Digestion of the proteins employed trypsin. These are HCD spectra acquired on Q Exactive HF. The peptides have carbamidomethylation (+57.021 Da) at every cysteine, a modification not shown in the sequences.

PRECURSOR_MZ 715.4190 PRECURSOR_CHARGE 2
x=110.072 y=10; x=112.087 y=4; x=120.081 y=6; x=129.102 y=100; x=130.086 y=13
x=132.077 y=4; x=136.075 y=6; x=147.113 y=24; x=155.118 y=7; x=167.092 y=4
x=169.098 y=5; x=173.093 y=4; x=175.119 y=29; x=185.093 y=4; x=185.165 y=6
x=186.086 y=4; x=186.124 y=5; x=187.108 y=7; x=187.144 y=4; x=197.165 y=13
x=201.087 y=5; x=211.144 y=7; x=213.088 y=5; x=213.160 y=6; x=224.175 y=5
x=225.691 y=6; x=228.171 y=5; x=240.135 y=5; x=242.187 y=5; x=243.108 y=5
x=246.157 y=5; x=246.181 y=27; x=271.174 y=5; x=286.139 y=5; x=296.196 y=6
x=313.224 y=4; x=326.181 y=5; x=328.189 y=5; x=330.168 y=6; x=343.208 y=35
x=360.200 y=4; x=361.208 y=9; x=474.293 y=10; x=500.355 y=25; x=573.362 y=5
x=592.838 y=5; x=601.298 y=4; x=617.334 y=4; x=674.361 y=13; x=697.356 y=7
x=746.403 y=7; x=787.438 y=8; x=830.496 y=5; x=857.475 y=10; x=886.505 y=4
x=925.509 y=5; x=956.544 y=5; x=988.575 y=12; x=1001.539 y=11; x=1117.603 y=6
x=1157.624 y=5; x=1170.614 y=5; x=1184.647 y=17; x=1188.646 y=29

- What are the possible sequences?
  1. KIAEGTGSLVLDVK | 0.99

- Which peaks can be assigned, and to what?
  129.10	y1-H2O
1188.65	y12
246.18	y2
147.11	y1
1184.65	b12
130.09	y1-NH3
988.58	y10
474.29	y4
857.48	b9
361.21	y3
1117.60	y11
296.20	b3-NH3
956.54	b10
328.19	int(VLD)
224.18	b2-H2O
592.84	b12++
242.19	b2
830.50	y8
573.36	y5
228.17	y2-H2O
313.22	b3
Probably co-isolated: SSVGVDVIGGNVATR (2+, m/z 715.88): y1 175.12, y6 617.33, y7 674.36, y8 787.44, y10 1001.54, y12 1157.62